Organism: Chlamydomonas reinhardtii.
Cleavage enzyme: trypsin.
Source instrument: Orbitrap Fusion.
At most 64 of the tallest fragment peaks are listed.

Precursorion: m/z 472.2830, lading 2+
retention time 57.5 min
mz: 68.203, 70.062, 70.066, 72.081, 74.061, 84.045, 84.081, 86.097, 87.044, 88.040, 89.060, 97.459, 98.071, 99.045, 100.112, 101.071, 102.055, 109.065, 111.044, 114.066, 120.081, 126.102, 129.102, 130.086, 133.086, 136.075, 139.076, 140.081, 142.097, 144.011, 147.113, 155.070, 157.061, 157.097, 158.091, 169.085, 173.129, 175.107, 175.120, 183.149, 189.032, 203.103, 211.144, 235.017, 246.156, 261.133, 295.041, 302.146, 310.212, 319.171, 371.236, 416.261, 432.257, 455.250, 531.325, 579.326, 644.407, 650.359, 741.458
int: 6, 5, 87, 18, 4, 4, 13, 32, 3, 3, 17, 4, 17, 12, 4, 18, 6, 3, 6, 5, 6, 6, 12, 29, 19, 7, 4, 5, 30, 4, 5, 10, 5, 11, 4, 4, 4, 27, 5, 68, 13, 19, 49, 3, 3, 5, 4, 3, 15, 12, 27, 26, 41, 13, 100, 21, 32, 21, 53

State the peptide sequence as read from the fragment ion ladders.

The precursor at m/z 472.2830, charge 2+, has a neutral mass of 942.551 Da.

With water plus a proton (19.018) as the starting point, the y ladder from the C-terminus reads:
y1 175.120: +156.102 = R
y3 319.171: +144.051 = a gap that may be G + S (this step gives no order)
y4 432.257: +113.086 = L/I
y5 531.325: +99.068 = V
y6 644.407: +113.082 = L/I
y7 741.458: +97.051 = P
From the final y ion to the whole peptide (MH+): 202.10 = perhaps T + T

The steps fix <202.10>PLVL<144.051>R, where a mass stands for residues that they leave open. L = Leu or Ile.

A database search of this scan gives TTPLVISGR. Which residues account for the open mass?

TT accounts for the 202.10 gap (calc. 202.095).
SG accounts for the 144.051 gap (calc. 144.053).
Total: 942.550 Da calculated, 942.551 Da from the precursor.

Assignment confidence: 0.99
Peak assignments:
* 175.120 = y1
* 319.171 = y3
* 432.257 = y4
* 531.325 = y5
* 644.407 = y6
* 741.458 = y7
* 371.236 = y7++
* 203.103 = b2
* 158.091 = y1-NH3
* 302.146 = y3-NH3
* 74.061 = a1
* 175.107 = a2
* 183.149 = PL-CO internal
* 211.144 = PL internal
* 310.212 = PLV internal
* 70.066 = P immonium
* 72.081 = V immonium
* 86.097 = L/I immonium